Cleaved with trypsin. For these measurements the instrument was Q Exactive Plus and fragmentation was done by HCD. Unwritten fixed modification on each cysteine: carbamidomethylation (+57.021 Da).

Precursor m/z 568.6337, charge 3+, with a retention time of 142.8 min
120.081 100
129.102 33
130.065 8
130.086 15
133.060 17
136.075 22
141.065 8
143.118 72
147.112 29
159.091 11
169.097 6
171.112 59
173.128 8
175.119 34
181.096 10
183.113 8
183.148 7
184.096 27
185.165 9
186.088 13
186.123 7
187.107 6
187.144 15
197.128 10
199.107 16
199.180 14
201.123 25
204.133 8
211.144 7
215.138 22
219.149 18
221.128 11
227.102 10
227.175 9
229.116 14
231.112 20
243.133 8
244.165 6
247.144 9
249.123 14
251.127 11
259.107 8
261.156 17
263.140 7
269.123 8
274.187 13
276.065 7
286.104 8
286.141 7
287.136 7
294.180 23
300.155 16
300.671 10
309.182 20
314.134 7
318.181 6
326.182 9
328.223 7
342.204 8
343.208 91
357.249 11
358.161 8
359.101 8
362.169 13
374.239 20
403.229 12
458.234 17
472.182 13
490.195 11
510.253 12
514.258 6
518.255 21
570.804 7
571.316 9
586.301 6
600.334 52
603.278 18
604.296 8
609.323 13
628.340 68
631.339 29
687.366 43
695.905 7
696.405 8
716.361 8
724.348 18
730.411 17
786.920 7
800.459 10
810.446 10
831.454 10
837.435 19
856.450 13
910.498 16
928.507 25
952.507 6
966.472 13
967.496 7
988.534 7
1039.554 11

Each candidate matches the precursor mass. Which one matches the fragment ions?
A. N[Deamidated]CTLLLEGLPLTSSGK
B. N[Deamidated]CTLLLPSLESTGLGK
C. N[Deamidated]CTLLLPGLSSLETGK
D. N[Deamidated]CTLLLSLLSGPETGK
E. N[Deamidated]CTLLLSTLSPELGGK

E, namely N[Deamidated]CTLLLSTLSPELGGK. Count the b and y ions that match: 7 for A, 8 for B, 7 for C, 7 for D and 13 for E.

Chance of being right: 99%
Annotation: 600.33 (y6); 687.37 (y7); 129.10 (y1-H2O); 147.11 (y1); 374.24 (y4); 603.28 (b5); 261.16 (y3); 130.09 (y1-NH3); 472.18 (b4-H2O); 490.20 (b4); 800.46 (y8); 300.67 (y6++); 359.10 (b3-H2O); 716.36 (b6); 204.13 (y2); 276.07 (b2); 988.53 (y10); 186.12 (y2-H2O); 187.11 (y2-NH3)